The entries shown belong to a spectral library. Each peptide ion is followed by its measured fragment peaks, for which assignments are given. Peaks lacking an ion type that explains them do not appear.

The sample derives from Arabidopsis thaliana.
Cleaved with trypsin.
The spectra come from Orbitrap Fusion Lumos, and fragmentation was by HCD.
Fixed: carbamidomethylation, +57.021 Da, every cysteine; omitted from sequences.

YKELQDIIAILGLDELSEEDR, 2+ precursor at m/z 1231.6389
[175.119, 24] (y(1))
[286.140, 8] (internal-GLD)
[290.147, 10] (y(2))
[292.166, 18] (b(2))
[357.177, 8] (internal-LQD)
[399.225, 14] (internal-LGLD)
[403.199, 9] (b(3)-18)
[419.190, 8] (y(3))
[421.210, 24] (b(3))
[486.222, 8] (internal-ELQD)
[534.293, 14] (b(4))
[635.266, 11] (y(5))
[662.352, 11] (b(5))
[748.351, 15] (y(6))
[760.359, 7] (b(6)-17)
[777.381, 26] (b(6))
[862.469, 10] (a(7))
[877.393, 38] (y(7))
[890.466, 28] (b(7))
[992.421, 19] (y(8))
[1003.548, 22] (b(8))
[1074.585, 23] (b(9))
[1105.505, 12] (y(9))
[1162.524, 85] (y(10))
[1187.668, 20] (b(10))
[1275.609, 88] (y(11))
[1300.750, 10] (b(11))
[1388.691, 53] (y(12))
[1459.729, 100] (y(13))
[1572.812, 75] (y(14))
[1685.893, 28] (y(15))
[1800.924, 32] (y(16))
[1911.962, 8] (y(17)-17)
[1928.980, 17] (y(17))
Confidence: 0.99

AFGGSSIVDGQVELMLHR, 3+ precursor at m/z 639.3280
[175.119, 27] (y(1))
[191.118, 100] (a(2))
[201.124, 13] (internal-SI)
[219.113, 31] (b(2))
[312.178, 14] (y(2))
[425.263, 20] (y(3))
[556.304, 18] (y(4))
[599.307, 13] (y(10)^2)
[648.842, 19] (y(11)^2)
[669.388, 22] (y(5))
[748.900, 10] (y(13)^2)
[798.431, 42] (y(6))
[849.438, 32] (y(16)^2)
[897.500, 33] (y(7))
[1082.578, 34] (y(9))
[1197.606, 58] (y(10))
[1296.676, 42] (y(11))
Confidence: 0.99